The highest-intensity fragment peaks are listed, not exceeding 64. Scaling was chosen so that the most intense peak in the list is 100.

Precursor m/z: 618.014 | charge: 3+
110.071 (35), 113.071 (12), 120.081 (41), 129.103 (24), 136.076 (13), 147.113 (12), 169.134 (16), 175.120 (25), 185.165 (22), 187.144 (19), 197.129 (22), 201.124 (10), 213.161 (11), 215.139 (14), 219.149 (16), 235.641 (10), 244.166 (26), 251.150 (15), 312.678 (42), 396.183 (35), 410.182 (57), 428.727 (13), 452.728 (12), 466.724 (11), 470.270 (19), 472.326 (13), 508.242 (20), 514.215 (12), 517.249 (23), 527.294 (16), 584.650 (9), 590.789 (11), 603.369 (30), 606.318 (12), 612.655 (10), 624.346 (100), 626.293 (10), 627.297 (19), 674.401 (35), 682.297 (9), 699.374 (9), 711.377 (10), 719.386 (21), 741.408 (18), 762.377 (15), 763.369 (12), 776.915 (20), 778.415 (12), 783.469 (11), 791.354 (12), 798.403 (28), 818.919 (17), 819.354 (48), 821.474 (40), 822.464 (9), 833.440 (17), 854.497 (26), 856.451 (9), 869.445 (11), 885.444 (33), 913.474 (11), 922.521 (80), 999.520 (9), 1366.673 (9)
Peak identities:
175.120,y1
185.165,a2
213.161,b2
235.641,y4(2+)
312.678,y6(2+)
470.270,b4
527.294,y5
624.346,y6
711.377,y7
741.408,b7
798.403,y8
854.497,b8
885.444,y9
Peptide matches:
1. LVEQLTGLISSSPGPPTR, 99%
Modified residues: none
Theoretical neutral mass: 1851.0102 Da
Share of listed intensity explained: 27%
Protein's organism: Mus musculus
Order taken from the database: L1-V2, E3-Q4, L5-G7, P15-T17

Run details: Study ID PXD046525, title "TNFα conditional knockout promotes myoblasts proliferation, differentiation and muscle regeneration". Source species: Mus musculus. Conditions of this sample: material: primary myoblasts; genotype: floxed control (Tnf flox); time: 2 days differentiation; extract: cytoplasmic protein fraction. The protease here was trypsin. The measurements used Orbitrap Exploris 480 as the mass spectrometer and HCD for fragmentation.